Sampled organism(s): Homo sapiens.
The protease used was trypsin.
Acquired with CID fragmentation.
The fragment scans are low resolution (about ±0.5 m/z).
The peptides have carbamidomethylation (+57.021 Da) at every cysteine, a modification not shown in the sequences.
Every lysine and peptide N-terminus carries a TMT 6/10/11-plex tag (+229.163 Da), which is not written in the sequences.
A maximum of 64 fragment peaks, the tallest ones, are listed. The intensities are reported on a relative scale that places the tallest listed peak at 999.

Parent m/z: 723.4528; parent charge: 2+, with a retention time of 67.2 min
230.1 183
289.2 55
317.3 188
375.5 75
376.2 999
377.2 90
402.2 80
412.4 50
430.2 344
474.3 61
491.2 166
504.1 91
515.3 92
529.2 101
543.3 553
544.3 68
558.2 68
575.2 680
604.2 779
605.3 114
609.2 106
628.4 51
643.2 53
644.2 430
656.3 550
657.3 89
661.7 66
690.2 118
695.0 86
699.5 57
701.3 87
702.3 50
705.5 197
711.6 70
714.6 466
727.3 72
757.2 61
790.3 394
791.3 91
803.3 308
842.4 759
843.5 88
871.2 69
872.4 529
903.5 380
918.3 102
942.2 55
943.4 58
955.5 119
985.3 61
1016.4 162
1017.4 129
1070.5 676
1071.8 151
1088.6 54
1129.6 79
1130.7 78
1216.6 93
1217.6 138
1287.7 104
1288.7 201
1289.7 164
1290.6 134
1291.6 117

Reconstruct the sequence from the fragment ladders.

With a charge of 2+, the precursor at m/z 723.4528 amounts to 1444.891 Da as a neutral molecule.

y series, C-terminal residue first, counted from water plus a proton (19.018):
y1 376.2: +357.2 = K(+229.16)
y2 491.2: +115.0 = D
y3 604.2: +113.0 = L/I
y 790.3: +186.1 = possibly W, or A + D, or E + G, or S + V (order not shown)
y 903.5: +113.2 = L/I
y 1016.4: +112.9 = L/I
y 1129.6: +113.2 = L/I
From the final y ion to the whole peptide (MH+): 316.3 = S with the terminal +229.16

Beginning at a proton (1.007), read the b ions from the N-terminus:
b1 317.3: +316.3 = S with the terminal +229.16
b2 430.2: +112.9 = L/I
b3 543.3: +113.1 = L/I
b4 656.3: +113.0 = L/I
b5 727.3: +71.0 = A
b6 842.4: +115.1 = D
b7 955.5: +113.1 = L/I
b8 1070.5: +115.0 = D
From the end of the b ladder to the whole peptide (MH+, less water): 357.4 = K(+229.16)

The matched peptide reads SLLLADLDK and has a calculated mass of 1444.891 Da. The masses do not tell L from I, so that choice is not read from the ladders.

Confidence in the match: high, 99%
Peak identities: 289.2: a1, 317.3: b1, 376.2: y1, 377.2: y1 iso1, 402.2: a2, 430.2: b2, 474.3: y2-NH3, 491.2: y2, 515.3: a3, 543.3: b3, 544.3: b3 iso1, 604.2: y3, 605.3: y3 iso1, 628.4: a4, 656.3: b4, 657.3: b4 iso1, 701.3: y4-H2O, 714.6: prec-H2O++, 727.3: b5, 790.3: y5, 791.3: y5 iso1, 842.4: b6, 843.5: b6 iso1, 903.5: y6, 955.5: b7, 1016.4: y7, 1017.4: y7 iso1, 1070.5: b8, 1129.6: y8